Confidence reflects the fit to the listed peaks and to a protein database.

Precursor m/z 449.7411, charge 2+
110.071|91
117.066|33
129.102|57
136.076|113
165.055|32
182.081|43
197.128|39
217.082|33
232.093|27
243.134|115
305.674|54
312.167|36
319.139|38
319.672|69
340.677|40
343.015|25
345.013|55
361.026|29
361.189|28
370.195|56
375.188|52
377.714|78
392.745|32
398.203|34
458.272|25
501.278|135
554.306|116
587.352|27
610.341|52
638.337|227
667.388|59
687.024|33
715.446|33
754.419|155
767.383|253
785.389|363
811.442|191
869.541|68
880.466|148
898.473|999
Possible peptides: {"SGSIRHEL": "near certain, 99%"}
Calculated monoisotopic mass: 897.4668 Da
Explained intensity: 66%
Source protein: Activating molecule in BECN1-regulated autophagy protein 1 (AMBRA1, Q9C0C7)
Residues: 492-499
Taxon: Homo sapiens
Observed mass: 897.468 Da
Order not fixed by the main ion series: none
Labelled peaks: Imm-H at 110.071; a(2) at 117.066; b(3) at 232.093; y(2)-18 at 243.134; b(6)^2 at 319.672; b(7)-18^2 at 375.188; y(6)^2 at 377.714; y(3) at 398.203; b(5) at 501.278; y(4) at 554.306; a(6) at 610.341; b(6) at 638.337; y(5) at 667.388; y(6) at 754.419; b(7) at 767.383; y(7) at 811.442; p at 898.473

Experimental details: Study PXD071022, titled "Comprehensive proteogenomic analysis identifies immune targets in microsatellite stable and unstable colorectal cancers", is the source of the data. Origin (species): Homo sapiens. Sample conditions: material: primary tumor tissue (colon); clinical group: colorectal signet ring cell carcinoma; extract: HLA class I peptides (W6/32 immunoprecipitation). Take into account that no protease digestion was applied to these peptides. What were the spectra measured on? Orbitrap Ascend.